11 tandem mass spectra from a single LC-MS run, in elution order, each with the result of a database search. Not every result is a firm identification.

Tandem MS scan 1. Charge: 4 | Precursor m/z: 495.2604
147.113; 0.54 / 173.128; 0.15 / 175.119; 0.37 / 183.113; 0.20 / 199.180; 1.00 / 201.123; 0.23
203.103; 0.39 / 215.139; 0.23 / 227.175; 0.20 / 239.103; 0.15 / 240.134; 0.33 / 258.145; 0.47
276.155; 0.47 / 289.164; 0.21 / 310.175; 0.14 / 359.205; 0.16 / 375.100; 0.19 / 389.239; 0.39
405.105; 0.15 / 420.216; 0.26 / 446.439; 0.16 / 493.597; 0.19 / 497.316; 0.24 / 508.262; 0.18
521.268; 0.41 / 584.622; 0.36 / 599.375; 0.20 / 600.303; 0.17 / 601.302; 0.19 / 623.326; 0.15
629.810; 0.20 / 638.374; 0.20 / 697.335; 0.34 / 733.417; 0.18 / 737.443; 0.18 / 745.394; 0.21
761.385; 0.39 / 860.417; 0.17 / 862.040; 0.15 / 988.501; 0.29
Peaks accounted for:
147.113,y1
276.155,y2
389.239,y3
745.394,y7
860.417,y8
988.501,y9
697.335,y12++
761.385,y13++
584.622,y15+++
227.175,b2
258.145,y2-H2O
199.180,a2
215.139,internal IT
Candidate: IITEKNQYKN[Deamidated]GNNALEK
Estimated probability: 95%

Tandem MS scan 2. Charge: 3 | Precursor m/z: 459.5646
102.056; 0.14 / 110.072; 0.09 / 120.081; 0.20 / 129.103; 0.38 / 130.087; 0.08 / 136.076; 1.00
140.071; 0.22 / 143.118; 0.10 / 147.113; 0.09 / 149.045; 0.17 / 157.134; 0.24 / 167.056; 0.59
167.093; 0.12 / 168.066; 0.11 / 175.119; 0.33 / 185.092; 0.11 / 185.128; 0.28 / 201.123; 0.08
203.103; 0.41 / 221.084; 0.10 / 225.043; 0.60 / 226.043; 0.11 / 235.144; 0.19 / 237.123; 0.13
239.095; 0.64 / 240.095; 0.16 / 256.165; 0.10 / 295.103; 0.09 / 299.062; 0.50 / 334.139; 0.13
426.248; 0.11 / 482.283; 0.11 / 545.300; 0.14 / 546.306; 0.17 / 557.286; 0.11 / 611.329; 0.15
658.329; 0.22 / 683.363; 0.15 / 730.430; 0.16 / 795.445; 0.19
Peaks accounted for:
175.119,y1
482.283,y3
611.329,y4
795.445,y6
203.103,a2
102.056,immonium E
110.072,immonium H
136.076,immonium Y
Candidate: TESTYLAEIH[Carbamidomethyl]R
Estimated probability: 40%
Other possibilities: something unlisted, probability 60%

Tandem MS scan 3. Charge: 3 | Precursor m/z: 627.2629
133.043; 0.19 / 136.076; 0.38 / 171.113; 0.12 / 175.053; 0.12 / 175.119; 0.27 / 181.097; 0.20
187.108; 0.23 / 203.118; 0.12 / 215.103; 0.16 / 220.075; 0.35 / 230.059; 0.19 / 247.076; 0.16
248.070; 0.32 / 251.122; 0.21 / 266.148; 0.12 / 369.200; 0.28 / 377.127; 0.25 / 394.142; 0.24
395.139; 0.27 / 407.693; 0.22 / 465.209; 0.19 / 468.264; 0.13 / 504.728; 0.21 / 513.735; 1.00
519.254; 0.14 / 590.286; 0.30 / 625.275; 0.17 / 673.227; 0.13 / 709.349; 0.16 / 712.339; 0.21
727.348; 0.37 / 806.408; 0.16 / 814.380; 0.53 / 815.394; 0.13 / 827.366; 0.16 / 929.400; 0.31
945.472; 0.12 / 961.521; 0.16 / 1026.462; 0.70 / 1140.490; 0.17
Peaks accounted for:
175.119,y1
519.254,y4
590.286,y5
727.348,y6
814.380,y7
407.693,y7++
929.400,y8
465.209,y8++
1026.462,y9
513.735,y9++
248.070,b2
395.139,b3
251.122,y4-H2O++
504.728,y9-H2O++
230.059,b2-H2O
377.127,b3-H2O
133.043,a1
220.075,a2
187.108,internal DV-CO
215.103,internal DV
247.076,internal MD
394.142,internal FMD
Candidate: C[Carbamidomethyl]SFMDVNPN[Deamidated]SHAEQSR
Estimated probability: 99%

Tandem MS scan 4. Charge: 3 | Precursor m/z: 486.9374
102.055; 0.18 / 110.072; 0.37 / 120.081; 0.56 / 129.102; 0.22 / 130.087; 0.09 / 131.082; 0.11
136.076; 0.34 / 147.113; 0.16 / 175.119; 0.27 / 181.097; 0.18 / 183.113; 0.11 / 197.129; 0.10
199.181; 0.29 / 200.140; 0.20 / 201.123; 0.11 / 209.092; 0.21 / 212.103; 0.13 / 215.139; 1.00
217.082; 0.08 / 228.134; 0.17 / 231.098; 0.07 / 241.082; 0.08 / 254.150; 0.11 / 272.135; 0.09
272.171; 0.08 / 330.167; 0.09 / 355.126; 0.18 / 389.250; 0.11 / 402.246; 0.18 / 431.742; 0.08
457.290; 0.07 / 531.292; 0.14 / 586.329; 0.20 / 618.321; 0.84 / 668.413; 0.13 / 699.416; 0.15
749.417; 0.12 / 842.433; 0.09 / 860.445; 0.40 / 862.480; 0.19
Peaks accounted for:
175.119,y1
272.171,y2
457.290,y3
586.329,y4
699.416,y5
862.480,y6
431.742,y6++
209.092,b2-H2O
102.055,a1
136.076,immonium Y
Candidate: EPGTLVYIEK[Carbamidomethyl]PR
Estimated probability: 70%
Other possibilities: something unlisted, probability 30%

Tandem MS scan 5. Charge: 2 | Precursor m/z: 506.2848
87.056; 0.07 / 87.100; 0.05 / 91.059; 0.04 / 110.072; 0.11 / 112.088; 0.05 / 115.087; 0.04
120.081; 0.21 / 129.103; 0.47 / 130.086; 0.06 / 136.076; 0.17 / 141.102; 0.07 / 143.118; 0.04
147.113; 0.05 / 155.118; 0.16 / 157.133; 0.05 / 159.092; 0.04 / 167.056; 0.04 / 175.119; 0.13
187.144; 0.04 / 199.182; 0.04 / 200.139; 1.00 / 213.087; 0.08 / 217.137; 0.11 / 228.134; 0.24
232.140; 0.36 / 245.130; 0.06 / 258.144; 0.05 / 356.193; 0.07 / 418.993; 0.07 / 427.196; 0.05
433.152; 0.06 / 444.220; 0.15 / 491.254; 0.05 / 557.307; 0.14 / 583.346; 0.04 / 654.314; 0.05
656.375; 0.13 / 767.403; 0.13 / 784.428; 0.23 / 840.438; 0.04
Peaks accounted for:
175.119,y1
232.140,y2
444.220,y4
557.307,y5
656.375,y6
784.428,y7
228.134,b2
356.193,b3
427.196,y4-NH3
767.403,y7-NH3
87.056,a1
200.139,a2
213.087,internal PD
112.088,immonium R-NH3
Candidate: [Carbamidomethyl]-GIQVLPDGR
Estimated probability: 70%
Other possibilities: something unlisted, probability 30%

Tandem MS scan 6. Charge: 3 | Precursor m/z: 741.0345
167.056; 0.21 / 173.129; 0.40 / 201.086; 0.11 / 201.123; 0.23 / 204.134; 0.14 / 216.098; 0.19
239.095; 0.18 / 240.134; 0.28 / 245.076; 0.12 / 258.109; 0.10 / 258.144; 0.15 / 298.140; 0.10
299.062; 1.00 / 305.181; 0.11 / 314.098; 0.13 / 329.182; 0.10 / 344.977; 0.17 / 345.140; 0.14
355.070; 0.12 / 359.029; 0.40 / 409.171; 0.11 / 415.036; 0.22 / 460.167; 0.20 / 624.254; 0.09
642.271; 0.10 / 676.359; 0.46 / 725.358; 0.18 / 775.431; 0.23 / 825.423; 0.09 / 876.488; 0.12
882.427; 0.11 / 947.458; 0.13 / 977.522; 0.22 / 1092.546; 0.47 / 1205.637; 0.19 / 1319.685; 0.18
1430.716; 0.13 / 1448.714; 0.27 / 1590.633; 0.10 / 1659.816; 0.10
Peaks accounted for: none
Candidate: unidentified

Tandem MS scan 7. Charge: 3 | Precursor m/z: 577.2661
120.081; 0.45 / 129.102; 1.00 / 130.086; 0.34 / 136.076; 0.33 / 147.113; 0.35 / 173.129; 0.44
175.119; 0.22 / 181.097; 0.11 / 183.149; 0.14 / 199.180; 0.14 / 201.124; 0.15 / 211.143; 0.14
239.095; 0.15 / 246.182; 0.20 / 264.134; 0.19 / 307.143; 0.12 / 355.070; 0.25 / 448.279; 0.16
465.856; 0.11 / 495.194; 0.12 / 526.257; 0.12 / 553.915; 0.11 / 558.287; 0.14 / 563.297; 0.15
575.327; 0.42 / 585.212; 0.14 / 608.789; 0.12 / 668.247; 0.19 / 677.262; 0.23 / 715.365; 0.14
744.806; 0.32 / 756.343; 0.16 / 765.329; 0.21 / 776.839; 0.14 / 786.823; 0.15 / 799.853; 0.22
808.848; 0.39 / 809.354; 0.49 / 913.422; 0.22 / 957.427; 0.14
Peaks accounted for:
147.113,y1
246.182,y2
448.279,y4
563.297,y5
957.427,y8
765.329,y14++
808.848,y15++
201.124,b2
129.102,y1-H2O
130.086,y1-NH3
756.343,y14-H2O++
799.853,y15-H2O++
173.129,a2
809.354,y15++ isotope
Candidate: ISGAEDSIENIDTTVK plus a calcium ion in place of two protons (+37.947 Da), site not determined
Estimated probability: 40%
Other possibilities: something unlisted, probability 60%

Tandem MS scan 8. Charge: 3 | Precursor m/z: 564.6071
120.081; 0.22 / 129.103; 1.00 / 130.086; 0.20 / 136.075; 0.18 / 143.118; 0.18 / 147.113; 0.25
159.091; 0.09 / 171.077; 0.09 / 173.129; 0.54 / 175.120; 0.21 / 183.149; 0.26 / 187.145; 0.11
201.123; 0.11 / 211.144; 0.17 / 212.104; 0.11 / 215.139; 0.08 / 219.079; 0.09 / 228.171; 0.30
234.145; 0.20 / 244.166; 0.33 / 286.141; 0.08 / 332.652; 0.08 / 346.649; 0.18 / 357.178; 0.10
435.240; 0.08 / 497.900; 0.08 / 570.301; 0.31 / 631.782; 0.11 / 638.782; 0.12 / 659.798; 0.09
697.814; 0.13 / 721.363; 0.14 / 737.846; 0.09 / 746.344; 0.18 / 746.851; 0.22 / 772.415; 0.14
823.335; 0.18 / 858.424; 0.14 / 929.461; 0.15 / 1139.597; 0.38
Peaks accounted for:
147.113,y1
234.145,y2
772.415,y8
435.240,y9++
697.814,y13++
746.344,y14++
497.900,y14+++
201.123,b2
823.335,b7
129.103,y1-H2O
130.086,y1-NH3
737.846,y14-NH3++
173.129,a2
746.851,y14++ isotope
Candidate: SIPNLEMPPASSPVSK + a potassium ion in place of a proton (+37.956 Da) (site open)
Estimated probability: 40%
Other possibilities: something unlisted, probability 60%

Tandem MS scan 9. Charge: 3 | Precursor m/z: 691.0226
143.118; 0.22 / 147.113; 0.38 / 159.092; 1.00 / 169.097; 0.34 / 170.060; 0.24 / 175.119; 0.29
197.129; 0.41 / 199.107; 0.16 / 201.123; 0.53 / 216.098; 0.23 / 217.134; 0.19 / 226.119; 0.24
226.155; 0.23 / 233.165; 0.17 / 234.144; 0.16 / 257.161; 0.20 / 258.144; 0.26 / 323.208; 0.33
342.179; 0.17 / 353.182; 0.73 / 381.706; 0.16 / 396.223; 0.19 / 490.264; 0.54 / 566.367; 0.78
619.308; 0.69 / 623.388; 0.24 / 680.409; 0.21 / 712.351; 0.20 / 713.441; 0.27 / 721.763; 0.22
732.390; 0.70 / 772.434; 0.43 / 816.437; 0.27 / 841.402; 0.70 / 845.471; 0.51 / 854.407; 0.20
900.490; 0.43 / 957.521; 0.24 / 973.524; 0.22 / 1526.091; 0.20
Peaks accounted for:
147.113,y1
490.264,y4
619.308,y5
732.390,y6
845.471,y7
973.524,y8
396.223,b3
712.351,b6
841.402,b7
257.161,y2-H2O
258.144,y2-NH3
143.118,a1
216.098,internal QS
226.119,internal PQ
159.092,immonium W
Candidate: [Carbamidomethyl]-LPQSQTEWAQLLESQQK
Estimated probability: 75%
Other possibilities: something unlisted, probability 25%

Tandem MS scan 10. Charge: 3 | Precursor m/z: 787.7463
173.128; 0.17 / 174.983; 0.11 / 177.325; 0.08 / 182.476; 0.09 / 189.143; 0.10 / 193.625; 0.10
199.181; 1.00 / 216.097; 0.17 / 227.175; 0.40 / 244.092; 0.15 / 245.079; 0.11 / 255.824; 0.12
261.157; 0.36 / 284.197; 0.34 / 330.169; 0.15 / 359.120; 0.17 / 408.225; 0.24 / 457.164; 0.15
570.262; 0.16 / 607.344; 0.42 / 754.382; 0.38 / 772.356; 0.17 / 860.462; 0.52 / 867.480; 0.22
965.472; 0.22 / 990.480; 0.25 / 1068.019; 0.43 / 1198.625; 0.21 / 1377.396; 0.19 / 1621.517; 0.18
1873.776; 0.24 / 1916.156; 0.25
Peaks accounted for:
261.157,y2
408.225,y3
860.462,y8
1068.019,y19++
227.175,b2
284.197,b3
199.181,a2
216.097,internal EN-CO
244.092,internal EN
245.079,internal DE
359.120,internal DEN
Candidate: IIGVDENEDFQLKGPANIFNK
Estimated probability: 90%

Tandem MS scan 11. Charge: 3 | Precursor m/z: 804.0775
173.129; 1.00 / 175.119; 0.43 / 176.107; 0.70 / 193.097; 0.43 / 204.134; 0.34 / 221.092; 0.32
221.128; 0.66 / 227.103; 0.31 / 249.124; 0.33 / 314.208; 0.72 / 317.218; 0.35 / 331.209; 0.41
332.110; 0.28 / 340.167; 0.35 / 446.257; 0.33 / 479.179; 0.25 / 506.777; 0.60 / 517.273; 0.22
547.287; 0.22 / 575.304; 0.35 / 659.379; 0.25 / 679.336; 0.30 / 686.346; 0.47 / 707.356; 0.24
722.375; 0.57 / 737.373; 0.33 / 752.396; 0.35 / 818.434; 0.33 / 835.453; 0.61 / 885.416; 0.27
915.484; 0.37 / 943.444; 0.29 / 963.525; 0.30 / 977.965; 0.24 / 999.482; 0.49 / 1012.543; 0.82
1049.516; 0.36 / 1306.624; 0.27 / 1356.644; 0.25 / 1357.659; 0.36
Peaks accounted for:
175.119,y1
517.273,y5
818.434,y8
915.484,y9
1012.543,y10
506.777,y10++
752.396,y15++
999.482,y19++
737.373,y21+++
314.208,b3
679.336,b6
173.129,a2
Candidate: SLLVLDEVPPAPEPPTSISPASR with a calcium ion in place of two protons (+37.947 Da) (unlocalised)
Estimated probability: 40%
Other possibilities: something unlisted, probability 60%

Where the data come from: The sample under study is from Mus musculus. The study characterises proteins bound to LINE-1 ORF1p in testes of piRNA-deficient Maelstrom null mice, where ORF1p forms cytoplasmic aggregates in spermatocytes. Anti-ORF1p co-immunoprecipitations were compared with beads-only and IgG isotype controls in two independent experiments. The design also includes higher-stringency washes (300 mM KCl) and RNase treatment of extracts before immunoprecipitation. Sample details: strain: C57BL/6; material: testis extract; genotype: Mael knockout; time: 3 months of age; treatment: anti-ORF1p immunoprecipitation; extract: 300 mM KCl wash; rnase treatment: none. The protease used was trypsin. Instrument: Q Exactive; fragmentation: HCD.